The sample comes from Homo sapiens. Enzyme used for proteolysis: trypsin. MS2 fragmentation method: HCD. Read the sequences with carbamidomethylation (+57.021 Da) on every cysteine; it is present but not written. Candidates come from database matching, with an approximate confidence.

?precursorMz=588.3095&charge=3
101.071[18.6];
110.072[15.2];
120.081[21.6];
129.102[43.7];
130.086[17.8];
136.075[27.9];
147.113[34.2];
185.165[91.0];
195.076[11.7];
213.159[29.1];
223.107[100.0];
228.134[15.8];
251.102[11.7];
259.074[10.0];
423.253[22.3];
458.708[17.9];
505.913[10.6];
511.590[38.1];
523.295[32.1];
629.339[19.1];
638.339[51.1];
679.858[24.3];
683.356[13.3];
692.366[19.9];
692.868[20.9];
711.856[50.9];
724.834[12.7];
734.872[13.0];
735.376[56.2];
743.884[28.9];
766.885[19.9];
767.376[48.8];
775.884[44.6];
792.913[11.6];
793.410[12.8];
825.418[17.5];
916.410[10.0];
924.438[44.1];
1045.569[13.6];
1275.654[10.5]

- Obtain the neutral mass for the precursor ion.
  1761.907 Da, where the mass equals 3 times (m/z − 1.00728).

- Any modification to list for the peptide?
  Yes, it carries oxidation on M4.

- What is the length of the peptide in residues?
  The peptide has 15 residues.

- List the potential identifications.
  IVQM(ox)TEAEVRGLCIK
Certainty: very strong

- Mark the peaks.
  147.113: y1
423.253: y7++
1045.569: y9
523.295: y9++
1275.654: y11
638.339: y11++
711.856: y12++
775.884: y13++
825.418: y14++
213.159: b2
129.102: y1-H2O
130.086: y1-NH3
629.339: y11-H2O++
679.858: y12-CH4SO++
743.884: y13-CH4SO++
766.885: y13-H2O++
767.376: y13-NH3++
185.165: a2
228.134: internal VQ
101.071: Q immonium

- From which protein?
  Serine/threonine-protein phosphatase PP1-beta catalytic subunit (PPP1CB, P62140), residues 26 to 40.

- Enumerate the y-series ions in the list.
  y1, y7, y9, y11, y12, y13 and y14.

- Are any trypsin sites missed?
  Missed cleavages: 1; C-terminal to R10.

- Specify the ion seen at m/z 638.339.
  The annotation at m/z 638.339 is y11++, which stands for the last 11 residues (TEAEVRGLCIK), charge 2+.